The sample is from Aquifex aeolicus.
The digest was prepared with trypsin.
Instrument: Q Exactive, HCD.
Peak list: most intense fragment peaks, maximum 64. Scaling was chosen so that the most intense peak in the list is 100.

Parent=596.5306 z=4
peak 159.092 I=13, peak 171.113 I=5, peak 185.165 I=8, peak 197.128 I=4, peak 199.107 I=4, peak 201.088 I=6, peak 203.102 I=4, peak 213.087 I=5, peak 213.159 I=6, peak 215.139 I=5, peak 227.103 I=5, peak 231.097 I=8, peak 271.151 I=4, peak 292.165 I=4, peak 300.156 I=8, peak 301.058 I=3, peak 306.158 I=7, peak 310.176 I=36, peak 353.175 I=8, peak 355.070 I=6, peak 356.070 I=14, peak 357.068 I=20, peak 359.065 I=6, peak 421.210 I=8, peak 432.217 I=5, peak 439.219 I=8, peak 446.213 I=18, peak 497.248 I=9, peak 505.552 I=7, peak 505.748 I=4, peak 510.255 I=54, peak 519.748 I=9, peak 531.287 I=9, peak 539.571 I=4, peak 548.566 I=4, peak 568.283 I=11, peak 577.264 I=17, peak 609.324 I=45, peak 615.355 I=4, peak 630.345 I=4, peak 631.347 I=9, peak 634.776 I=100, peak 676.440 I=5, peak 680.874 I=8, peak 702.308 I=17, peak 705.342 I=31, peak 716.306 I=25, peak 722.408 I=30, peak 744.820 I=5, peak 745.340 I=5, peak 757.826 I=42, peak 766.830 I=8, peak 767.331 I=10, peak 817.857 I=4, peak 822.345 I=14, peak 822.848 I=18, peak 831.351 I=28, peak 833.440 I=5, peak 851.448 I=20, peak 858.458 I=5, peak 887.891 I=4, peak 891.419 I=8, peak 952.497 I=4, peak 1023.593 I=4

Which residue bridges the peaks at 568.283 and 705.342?
The separation is 137.059, consistent with histidine (H) at residue mass 137.059.

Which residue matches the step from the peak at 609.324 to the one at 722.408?
Difference 113.084, in line with leucine or isoleucine (L/I) (residue mass 113.084).

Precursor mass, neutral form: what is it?
2382.093 Da, from (m/z − 1.00728) × 4.

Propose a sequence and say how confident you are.
  RNPEAHWFDDYTELVAEYK (near certain, 99%)

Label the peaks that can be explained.
310.176 [y2+ +YK], 439.219 [y3+ +E], 510.255 [y4+ +A], 609.324 [y5+ +V], 722.408 [y6+ +L], 851.448 [y7+ +E], 952.497 [y8+ +T], 271.151 [b2+ +RN], 497.248 [b4+ +PE], 568.283 [b5+ +A], 705.342 [b6+ +H], 353.175 [b6++], 891.419 [b7+ +W], 446.213 [b7++], 519.748 [b8++ +F], 577.264 [b9++ +D], 634.776 [b10++ +D], 716.306 [b11++ +Y], 766.830 [b12++ +T], 831.351 [b13++ +E], 887.891 [b14++ +L], 292.165 [y2-H2O+], 421.210 [y3-H2O+], 833.440 [y7-H2O+], 757.826 [b12-H2O++], 822.345 [b13-H2O++], 171.113 [VA internal], 185.165 [LV-CO internal], 199.107 [PE-CO internal], 201.088 [EA internal], 203.102 [TE-CO internal], 213.087 [TE-H2O internal], 213.159 [LV internal], 227.103 [PE internal], 231.097 [TE internal], 300.156 [VAE internal], 159.092 [Imm-W], 767.331 [b12++ iso1], 822.848 [b13-H2O++ iso1]

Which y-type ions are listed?
y2, y3, y4, y5, y6, y7 and y8.

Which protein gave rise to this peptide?
Putative L-lysine 2,3-aminomutase aq_1632 (aq_1632, O67554), residues 349 to 367.